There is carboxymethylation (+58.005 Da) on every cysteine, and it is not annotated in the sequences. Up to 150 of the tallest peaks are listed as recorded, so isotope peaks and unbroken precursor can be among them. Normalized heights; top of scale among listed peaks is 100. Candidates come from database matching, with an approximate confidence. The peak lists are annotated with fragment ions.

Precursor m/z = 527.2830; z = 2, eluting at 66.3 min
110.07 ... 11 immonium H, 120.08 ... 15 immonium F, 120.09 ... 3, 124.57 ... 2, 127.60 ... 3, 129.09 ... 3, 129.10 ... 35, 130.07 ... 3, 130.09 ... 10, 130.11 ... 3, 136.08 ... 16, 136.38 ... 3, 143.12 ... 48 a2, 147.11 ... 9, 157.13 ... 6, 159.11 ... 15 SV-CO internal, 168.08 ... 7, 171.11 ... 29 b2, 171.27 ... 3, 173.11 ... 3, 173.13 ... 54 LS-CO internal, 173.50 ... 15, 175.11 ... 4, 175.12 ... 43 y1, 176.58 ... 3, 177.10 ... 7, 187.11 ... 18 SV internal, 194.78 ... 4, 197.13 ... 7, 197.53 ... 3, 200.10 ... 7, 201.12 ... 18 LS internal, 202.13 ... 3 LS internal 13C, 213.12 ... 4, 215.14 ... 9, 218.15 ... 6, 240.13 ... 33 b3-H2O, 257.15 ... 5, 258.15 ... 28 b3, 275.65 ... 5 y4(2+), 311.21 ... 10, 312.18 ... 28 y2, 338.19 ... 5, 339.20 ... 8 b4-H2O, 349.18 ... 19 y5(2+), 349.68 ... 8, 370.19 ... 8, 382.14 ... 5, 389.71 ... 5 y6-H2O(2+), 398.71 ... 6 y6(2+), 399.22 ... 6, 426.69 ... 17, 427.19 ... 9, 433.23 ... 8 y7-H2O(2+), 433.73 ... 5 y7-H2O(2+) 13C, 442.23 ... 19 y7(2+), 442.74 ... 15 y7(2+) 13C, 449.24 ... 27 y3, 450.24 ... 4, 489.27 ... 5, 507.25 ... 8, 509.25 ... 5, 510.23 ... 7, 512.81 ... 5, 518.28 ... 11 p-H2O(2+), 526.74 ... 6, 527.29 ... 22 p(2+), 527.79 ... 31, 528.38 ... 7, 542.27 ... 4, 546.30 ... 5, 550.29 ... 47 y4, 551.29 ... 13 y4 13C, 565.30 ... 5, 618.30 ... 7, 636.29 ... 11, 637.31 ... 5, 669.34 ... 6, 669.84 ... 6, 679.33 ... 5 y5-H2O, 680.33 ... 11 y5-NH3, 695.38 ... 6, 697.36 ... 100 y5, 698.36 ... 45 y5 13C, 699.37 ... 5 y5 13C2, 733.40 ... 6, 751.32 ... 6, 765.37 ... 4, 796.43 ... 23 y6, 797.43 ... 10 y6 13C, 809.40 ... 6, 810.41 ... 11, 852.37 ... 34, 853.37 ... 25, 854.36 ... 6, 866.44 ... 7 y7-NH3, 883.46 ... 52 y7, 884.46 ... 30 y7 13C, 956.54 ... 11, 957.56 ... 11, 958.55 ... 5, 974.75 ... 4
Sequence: GLSVFTHHR [99%]
Modified residues: none
Calculated mass: 1052.5516 Da
Precursor error: -0.1 ppm
Intensity explained: 62%
Cleavages seen: 7 of 8
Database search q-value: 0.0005
Protein's organism: Homo sapiens
Precursor neutral mass: 1052.551 Da

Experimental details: Sample: Homo sapiens. Sample conditions: material: immortalized podocytes, streptavidin pulldown; treatment: BioID bait Rac1; genotype: wild type. Proteolysis was carried out with trypsin. The spectra were recorded on Orbitrap Fusion.